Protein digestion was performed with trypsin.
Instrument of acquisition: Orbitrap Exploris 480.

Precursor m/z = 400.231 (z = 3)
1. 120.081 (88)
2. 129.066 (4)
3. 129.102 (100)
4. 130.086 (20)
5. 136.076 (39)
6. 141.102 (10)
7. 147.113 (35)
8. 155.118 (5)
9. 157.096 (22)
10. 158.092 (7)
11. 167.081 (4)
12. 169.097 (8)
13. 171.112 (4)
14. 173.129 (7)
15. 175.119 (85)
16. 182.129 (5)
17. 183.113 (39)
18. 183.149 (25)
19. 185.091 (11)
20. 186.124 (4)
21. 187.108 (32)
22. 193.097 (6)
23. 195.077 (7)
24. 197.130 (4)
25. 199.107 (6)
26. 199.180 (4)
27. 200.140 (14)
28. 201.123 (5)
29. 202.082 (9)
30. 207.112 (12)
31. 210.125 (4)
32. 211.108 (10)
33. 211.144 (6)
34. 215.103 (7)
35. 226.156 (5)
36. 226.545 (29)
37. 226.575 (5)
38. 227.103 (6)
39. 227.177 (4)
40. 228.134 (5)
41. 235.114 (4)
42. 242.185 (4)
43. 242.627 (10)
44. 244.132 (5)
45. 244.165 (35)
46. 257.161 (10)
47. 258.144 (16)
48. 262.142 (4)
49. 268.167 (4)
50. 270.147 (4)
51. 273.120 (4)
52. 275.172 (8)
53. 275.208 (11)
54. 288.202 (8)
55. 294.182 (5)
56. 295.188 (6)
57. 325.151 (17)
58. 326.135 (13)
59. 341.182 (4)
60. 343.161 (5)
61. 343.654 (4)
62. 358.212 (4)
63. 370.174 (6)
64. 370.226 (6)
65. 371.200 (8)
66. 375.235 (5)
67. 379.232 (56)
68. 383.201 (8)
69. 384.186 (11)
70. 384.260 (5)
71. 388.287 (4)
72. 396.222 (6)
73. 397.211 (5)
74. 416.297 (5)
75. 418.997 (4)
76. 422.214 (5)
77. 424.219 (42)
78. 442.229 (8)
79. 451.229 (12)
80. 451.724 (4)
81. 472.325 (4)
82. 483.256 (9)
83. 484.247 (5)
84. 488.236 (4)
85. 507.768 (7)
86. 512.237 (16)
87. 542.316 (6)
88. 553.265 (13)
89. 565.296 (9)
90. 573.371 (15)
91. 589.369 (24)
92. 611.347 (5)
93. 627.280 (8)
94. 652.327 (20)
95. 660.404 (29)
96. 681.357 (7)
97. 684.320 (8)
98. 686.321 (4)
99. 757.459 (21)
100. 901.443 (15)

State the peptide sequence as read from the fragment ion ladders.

For precursor m/z 400.231 and charge 3+: neutral mass 1197.671 Da.

y ladder, read from the C-terminal end, beginning with water plus a proton (19.018):
y1 147.113: +128.095 = K
y2 275.208: +128.095 = K
y3 388.287: +113.079 = L/I
y5 589.369: +201.082 = a gap that could be N + S
y6 660.404: +71.035 = A
y7 757.459: +97.055 = P
Last y -> MH+ (whole peptide): 441.22 = a stretch of undetermined residues

The b series is read from the N-terminus and starts from a proton (1.007):
b2 228.134: +227.127 = a gap that could be A + R, or L/I + N, or Q + V
b3 343.161: +115.027 = D
b4 442.229: +99.068 = V

Reading, N- to C-terminus: <227.127>DVPA<201.082>LKK (unresolved stretches are given as masses). Read L as L or I.

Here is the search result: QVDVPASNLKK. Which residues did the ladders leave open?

QV weighs 227.127, for the gap of 227.127.
SN weighs 201.075, for the gap of 201.082.
Whole peptide: calculated 1197.672 Da, measured 1197.671.

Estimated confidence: 0.99
Labelled peaks:
y1-18	129.102
y1-17	130.086
y1	147.113
a2	200.140
b2-18	210.125
b2-17	211.108
b2	228.134
int(VPA)	268.167
int(ASN)	273.120
y2	275.208
y5(2+)	295.188
b3-18	325.151
b3-17	326.135
b3	343.161
int(PASN)	370.174
y7-18(2+)	370.226
y7(2+)	379.232
y3	388.287
b4-18	424.219
b4	442.229
int(PASNL)	483.256
y5	589.369
int(PASNLK)	611.347
y6	660.404
y7	757.459